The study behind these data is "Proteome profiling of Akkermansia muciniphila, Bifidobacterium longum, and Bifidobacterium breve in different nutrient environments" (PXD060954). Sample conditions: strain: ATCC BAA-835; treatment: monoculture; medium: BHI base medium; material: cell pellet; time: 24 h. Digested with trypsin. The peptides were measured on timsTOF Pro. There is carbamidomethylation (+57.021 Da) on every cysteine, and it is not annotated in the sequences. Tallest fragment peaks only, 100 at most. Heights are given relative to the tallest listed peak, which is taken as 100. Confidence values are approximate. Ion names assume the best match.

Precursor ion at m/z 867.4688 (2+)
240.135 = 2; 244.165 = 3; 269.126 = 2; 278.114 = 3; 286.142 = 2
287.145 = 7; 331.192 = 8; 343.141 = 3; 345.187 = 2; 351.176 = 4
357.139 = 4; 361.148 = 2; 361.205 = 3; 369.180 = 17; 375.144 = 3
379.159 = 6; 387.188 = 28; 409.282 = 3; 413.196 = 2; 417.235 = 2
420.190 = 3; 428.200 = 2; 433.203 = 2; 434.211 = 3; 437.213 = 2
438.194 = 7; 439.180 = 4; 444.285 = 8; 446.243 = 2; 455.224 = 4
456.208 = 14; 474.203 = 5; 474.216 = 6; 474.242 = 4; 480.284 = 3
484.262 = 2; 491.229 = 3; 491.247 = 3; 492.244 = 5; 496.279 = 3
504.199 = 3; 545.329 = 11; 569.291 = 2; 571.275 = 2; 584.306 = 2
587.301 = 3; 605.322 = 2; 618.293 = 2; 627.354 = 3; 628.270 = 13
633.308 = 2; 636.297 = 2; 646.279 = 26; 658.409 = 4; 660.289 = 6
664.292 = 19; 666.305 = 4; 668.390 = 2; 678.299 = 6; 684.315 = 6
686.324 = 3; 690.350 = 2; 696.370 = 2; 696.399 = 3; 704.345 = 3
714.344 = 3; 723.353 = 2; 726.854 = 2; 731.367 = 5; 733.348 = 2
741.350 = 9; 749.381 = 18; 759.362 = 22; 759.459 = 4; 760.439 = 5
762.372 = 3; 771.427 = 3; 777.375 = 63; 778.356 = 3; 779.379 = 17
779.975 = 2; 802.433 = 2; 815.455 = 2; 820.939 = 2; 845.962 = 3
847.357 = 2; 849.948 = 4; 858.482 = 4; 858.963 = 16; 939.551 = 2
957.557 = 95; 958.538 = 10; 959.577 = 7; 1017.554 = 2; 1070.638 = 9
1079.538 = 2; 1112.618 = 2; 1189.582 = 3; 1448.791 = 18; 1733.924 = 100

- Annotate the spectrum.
  244.165 is y2 | 331.192 is y3 | 444.285 is y4 | 545.329 is y5 | 658.409 is y6 | 759.459 is y7 | 957.557 is y9 | 1070.638 is y10 | 1448.791 is y13 | 286.142 is b3 | 387.188 is b4 | 474.216 is b5 | 664.292 is b6 | 777.375 is b7 | 939.551 is y9-H2O | 369.180 is b4-H2O | 456.208 is b5-H2O | 646.279 is b6-H2O | 759.362 is b7-H2O | 636.297 is a6 | 749.381 is a7 | 858.963 is parent-NH3++ | 1733.924 is parent | 278.114 is SW(kyn) internal | 361.148 is TSW(kyn)-H2O internal | 379.159 is TSW(kyn) internal | 417.235 is TTLT internal | 492.244 is TSW(kyn)L internal

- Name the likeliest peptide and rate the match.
    EGVTSW(kyn)LPTTLTLSPK | 0.90

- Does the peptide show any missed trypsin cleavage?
  None were missed.

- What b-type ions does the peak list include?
  b3, b4, b5, b6 and b7.

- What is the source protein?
  N-acetylglucosamine-6-phosphate deacetylase (Amuc_0948, B2UQP5), residues 88 to 103.